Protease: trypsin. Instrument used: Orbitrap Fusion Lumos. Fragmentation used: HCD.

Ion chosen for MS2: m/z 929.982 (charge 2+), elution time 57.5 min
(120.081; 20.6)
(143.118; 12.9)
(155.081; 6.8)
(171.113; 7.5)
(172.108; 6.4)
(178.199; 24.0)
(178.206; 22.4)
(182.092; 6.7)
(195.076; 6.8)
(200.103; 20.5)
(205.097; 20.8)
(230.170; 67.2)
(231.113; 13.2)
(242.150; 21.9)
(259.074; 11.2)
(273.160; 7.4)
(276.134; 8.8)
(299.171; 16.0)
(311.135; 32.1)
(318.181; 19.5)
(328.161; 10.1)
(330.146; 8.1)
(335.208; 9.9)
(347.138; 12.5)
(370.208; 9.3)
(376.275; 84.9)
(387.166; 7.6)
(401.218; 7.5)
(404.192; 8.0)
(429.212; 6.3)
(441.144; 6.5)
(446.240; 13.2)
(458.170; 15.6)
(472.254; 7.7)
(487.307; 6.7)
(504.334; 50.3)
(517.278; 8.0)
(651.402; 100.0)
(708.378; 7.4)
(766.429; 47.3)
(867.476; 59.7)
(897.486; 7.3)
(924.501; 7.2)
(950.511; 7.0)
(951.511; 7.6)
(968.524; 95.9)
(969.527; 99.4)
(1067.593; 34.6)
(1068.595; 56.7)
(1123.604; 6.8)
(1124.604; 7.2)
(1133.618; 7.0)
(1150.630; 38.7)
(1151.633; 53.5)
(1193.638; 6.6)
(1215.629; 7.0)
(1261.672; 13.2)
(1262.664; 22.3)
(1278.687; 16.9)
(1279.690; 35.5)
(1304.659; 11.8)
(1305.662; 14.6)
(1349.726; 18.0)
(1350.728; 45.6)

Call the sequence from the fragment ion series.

The 2+ precursor ion, m/z 929.982, has neutral mass 1857.949 Da.

y ions, from the C-terminus, starting at water plus a proton (19.018):
y1 376.275: +357.257 = K(+229.16)
y2 504.334: +128.059 = Q
y3 651.402: +147.068 = F
y4 766.429: +115.027 = D
y5 867.476: +101.047 = T
y6 968.524: +101.048 = T
y7 1067.593: +99.069 = V
Remaining mass between the last y ion and MH+: 791.36 = a gap, not read here

Reading the b ions from the N-terminus, with a proton (1.007) as the start:
b2 205.097: +204.090 = possibly F + G (order not shown)
b3 318.181: +113.084 = L/I
b4 446.240: +128.059 = Q
b5 517.278: +71.038 = A

Joining the ladders at b 517.278 and y 1067.593: 275.09 = possibly M(+15.99) + Q (order not shown)

That gives (204.090 Da)LQA(275.09 Da)VTTDFQK[TMT6plex]; these steps do not settle the rest. Read L as L or I.

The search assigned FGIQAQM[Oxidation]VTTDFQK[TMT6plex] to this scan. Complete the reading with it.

- FG: calculated 204.090, observed 204.090
- QM[Oxidation]: calculated 275.094, observed 275.09
Its calculated mass is 1857.950 Da, and the precursor gives 1857.949.

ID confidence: 99%
Interpreted peaks: imm(F) (120.081), b2 (205.097), cleaved tag (230.170), int(GIQ) (299.171), b3 (318.181), int(QAQ) (328.161), int(AQM[Oxidation]) (347.138), int(GIQA) (370.208), y1 (376.275), b4-NH3 (429.212), b4 (446.240), y2-NH3 (487.307), y2 (504.334), b5 (517.278), y3 (651.402), y4 (766.429), y5 (867.476), y6-H2O (950.511), y6-H2O 13C (951.511), y6 (968.524), y6 13C (969.527), y7 (1067.593), y8-CH4SO (1150.630), y8-CH4SO 13C (1151.633), y9-CH4SO (1278.687), y10-CH4SO (1349.726)